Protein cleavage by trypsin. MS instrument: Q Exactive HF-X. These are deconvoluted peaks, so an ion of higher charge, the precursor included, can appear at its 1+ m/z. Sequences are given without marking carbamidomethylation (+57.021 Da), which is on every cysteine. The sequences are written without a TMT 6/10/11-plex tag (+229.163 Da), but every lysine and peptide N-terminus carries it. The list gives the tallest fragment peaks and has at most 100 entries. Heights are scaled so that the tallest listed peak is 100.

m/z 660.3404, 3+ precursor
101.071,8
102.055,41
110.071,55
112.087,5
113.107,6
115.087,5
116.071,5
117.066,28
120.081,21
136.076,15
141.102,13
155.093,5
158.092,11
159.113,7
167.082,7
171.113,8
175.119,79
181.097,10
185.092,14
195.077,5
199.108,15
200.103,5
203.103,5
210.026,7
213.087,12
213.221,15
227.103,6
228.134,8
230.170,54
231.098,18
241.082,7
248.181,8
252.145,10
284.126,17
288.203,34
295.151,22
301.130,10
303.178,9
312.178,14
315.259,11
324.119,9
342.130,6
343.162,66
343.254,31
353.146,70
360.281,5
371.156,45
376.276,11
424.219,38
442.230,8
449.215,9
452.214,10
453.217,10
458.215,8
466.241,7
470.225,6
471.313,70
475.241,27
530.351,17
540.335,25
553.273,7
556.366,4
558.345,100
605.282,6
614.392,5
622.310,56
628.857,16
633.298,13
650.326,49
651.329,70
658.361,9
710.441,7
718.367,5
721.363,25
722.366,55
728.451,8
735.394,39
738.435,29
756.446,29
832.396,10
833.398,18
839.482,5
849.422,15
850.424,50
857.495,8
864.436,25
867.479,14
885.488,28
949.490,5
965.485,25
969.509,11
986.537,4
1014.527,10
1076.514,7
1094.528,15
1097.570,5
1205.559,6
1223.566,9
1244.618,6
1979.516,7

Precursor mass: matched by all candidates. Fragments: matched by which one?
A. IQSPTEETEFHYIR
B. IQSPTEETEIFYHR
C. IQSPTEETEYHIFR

The peptide is IQSPTEETEIFYHR (B). Matches (b and y ions) = 14 for A, 16 for B and 13 for C.

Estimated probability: 99%
Assignments: {"175.119": "y1", "312.178": "y2", "475.241": "y3", "622.310": "y4", "735.394": "y5", "864.436": "y6", "965.485": "y7", "1094.528": "y8", "1223.566": "y9", "343.254": "b1", "471.313": "b2", "558.345": "b3", "756.446": "b5", "885.488": "b6", "1014.527": "b7", "1244.618": "b9", "158.092": "y1-NH3", "295.151": "y2-NH3", "458.215": "y3-NH3", "605.282": "y4-NH3", "718.367": "y5-NH3", "1076.514": "y8-H2O", "1205.559": "y9-H2O", "540.335": "b3-H2O", "738.435": "b5-H2O", "867.479": "b6-H2O", "1097.570": "b8-H2O", "315.259": "a1", "530.351": "a3", "728.451": "a5", "857.495": "a6", "986.537": "a7", "167.082": "SP-H2O internal", "171.113": "PT-CO internal", "181.097": "PT-H2O internal", "185.092": "SP internal", "199.108": "PT internal", "203.103": "TE-CO internal", "213.087": "TE-H2O internal", "231.098": "TE internal", "301.130": "YH internal", "101.071": "immonium Q", "102.055": "immonium E", "110.071": "immonium H", "112.087": "immonium R-NH3", "120.081": "immonium F", "136.076": "immonium Y", "230.170": "whole tag"}